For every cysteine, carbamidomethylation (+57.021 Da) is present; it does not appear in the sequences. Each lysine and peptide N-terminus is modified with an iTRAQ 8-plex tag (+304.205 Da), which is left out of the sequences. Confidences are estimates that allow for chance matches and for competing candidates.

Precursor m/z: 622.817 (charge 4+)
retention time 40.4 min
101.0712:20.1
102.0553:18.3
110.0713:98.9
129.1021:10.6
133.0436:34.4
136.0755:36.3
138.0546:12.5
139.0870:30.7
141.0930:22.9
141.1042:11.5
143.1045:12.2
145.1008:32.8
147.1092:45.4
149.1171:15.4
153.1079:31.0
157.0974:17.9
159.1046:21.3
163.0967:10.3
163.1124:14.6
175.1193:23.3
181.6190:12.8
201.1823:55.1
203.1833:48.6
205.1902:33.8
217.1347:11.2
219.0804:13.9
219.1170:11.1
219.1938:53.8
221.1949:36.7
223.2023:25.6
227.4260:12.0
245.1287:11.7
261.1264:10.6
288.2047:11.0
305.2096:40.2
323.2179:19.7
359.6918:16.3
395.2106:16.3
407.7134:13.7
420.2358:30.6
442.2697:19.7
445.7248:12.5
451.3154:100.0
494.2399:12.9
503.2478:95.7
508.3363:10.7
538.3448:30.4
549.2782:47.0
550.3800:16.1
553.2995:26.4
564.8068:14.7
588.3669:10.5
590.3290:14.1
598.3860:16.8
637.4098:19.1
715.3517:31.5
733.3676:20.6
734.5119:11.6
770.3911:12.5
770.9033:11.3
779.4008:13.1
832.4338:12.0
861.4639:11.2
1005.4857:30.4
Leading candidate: DEPSVAAM(ox)VYPFTGDHK
Chance of being right: 99%
Alternatives: nothing close
PTMs: oxidation on M8
Matched intensity: 30%
Bonds covered: 8 of 16
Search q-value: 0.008
Taxon: Capra hircus
Fragment matches:
451.3154  y1+ +K
588.3669  y2+ +H
861.4639  y5+ +TGD
553.2995  y7++ +PF
420.2358  b1+ +D
549.2782  b2+ +E
733.3676  b4+ +PS
832.4338  b5+ +V
715.3517  b4-H2O+
102.0553  imm(E)
110.0713  imm(H)
136.0755  imm(Y)
305.2096  whole tag

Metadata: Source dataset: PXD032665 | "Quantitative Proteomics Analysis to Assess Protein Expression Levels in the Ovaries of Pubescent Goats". Organism of origin: Capra hircus. Sample details: strain: Anhui white goat; material: ovary; itraq mix: prepubertal and pubertal ovaries. The digesting enzyme was trypsin. The instrument was Q Exactive HF.